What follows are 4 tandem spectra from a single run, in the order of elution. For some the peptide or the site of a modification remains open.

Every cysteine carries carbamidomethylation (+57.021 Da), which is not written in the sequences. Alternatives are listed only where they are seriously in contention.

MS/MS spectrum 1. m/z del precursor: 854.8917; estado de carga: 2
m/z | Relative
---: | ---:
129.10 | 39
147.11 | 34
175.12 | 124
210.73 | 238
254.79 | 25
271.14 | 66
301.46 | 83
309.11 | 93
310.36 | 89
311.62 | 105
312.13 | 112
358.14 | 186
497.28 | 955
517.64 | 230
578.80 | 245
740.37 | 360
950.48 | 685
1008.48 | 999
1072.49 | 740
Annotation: 175.12: y1; 497.28: y5; 740.37: y7; 1008.48: y10-CH4SO; 1072.49: y10
Candidates:
  CTLVYGQM[Oxidation]NEPPGAR 90%
Neutral mass: 1707.769 Da

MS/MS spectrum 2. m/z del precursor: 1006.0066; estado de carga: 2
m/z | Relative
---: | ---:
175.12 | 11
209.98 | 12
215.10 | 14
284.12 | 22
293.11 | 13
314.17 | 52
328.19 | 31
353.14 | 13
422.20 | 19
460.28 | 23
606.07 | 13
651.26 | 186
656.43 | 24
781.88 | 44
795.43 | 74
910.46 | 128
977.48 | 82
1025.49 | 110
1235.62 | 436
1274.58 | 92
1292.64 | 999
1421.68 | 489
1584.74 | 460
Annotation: 175.12: y1; 215.10: b2; 284.12: internal-EGP; 293.11: internal-YE; 314.17: b3; 328.19: internal-DVL; 460.28: y4; 795.43: y7; 910.46: y8; 1025.49: y9; 1235.62: y11; 1292.64: y12; 1421.68: y13; 1584.74: y14
Candidates:
  VDVLYEGPLDDTYATAIR 99%
Neutral mass: 2009.999 Da

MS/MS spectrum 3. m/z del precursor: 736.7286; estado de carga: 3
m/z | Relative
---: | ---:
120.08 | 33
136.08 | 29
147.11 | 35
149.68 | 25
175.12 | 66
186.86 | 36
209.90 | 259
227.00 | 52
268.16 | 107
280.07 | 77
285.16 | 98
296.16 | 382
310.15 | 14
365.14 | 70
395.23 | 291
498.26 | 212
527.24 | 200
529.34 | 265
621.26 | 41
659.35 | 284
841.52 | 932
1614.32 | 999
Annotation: 175.12: y1; 285.16: b4; 498.26: b7; 529.34: y5; 841.52: y9
Candidates:
  AAAAAAAAAGEEGGAGAVGALAGLLAR 60%
Neutral mass: 2207.164 Da

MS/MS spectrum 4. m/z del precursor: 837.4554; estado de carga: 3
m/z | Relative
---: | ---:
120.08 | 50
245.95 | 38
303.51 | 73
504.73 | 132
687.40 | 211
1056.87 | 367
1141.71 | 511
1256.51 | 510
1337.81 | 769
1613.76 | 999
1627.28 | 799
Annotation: 120.08: imm. F; 504.73: b8-H2O++; 687.40: y6; 1141.71: y10; 1337.81: y12
Candidates:
  RM[Oxidation]PTFFETFPVLLLDKDGIVR 60%
Neutral mass: 2509.344 Da

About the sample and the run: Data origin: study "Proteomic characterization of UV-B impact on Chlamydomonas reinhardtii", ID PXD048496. Source organism: Chlamydomonas reinhardtii. The study examines how UV-B exposure changes the proteome of the green alga Chlamydomonas reinhardtii, with attention to photoprotection and light-harvesting complex proteins. Cells were exposed to UV-B or kept under a UV-B-blocking filter, both under dim white light, for 16 h, in three biological replicates each. Experimental condition: material: cells, membrane-enriched pellet; treatment: UV-B; time: 16 h; medium: High Salt Medium. Cleaved with trypsin. The measurements were made on Q Exactive HF.